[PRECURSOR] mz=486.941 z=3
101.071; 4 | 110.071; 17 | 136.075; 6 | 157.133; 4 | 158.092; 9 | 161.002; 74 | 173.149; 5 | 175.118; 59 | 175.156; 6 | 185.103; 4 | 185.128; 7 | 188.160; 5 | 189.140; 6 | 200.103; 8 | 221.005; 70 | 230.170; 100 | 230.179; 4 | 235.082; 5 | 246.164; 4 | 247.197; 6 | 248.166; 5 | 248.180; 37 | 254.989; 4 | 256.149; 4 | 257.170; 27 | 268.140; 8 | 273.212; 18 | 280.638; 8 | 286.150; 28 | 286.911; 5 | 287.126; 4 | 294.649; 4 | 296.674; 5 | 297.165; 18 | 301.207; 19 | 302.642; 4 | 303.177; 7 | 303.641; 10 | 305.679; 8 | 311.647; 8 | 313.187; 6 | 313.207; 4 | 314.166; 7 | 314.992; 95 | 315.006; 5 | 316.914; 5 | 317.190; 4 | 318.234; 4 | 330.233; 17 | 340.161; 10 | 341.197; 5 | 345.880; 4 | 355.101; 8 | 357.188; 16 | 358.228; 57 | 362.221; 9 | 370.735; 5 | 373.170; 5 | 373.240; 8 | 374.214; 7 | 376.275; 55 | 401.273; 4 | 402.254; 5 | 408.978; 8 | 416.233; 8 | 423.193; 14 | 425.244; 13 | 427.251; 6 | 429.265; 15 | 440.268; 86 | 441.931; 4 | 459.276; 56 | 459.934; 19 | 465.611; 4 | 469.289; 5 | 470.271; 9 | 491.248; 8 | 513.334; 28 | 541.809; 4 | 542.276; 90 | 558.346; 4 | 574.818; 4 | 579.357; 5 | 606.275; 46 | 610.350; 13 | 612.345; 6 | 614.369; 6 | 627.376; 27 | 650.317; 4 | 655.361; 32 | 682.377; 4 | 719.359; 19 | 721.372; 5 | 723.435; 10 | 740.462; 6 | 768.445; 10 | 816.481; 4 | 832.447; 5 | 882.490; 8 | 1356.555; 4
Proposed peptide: [TMT6plex]-M[Oxidation]NDILNHK[TMT6plex]
Certainty: 99%
Mods: a TMT 6/10/11-plex tag on the N-terminus, oxidation on M1 and a TMT 6/10/11-plex tag on K8
Chemical formula: C57[13C]8H109N15[15N]2O18S
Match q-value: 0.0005
Species: Mus musculus
Measured neutral mass: 1457.801 Da
Assigned peaks: 376.28 [y1], 513.33 [y2], 257.17 [y2^2], 627.38 [y3], 740.46 [y4], 370.74 [y4^2], 541.81 [y7^2], 491.25 [b2], 606.28 [b3], 719.36 [b4], 832.45 [b5], 542.28 [b7^2], 610.35 [y3-NH3], 305.68 [y3-NH3^2], 723.44 [y4-NH3], 362.22 [y4-NH3^2], 427.25 [b2-CH4SO], 655.36 [b4-CH4SO], 768.45 [b5-CH4SO], 882.49 [b6-CH4SO], 465.61 [precursor-CH4SO^3], 110.07 [immonium H], 230.17 [whole tag]

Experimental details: The specimen is from Mus musculus. For digestion, trypsin was used. MS/MS acquired on Orbitrap Fusion Lumos.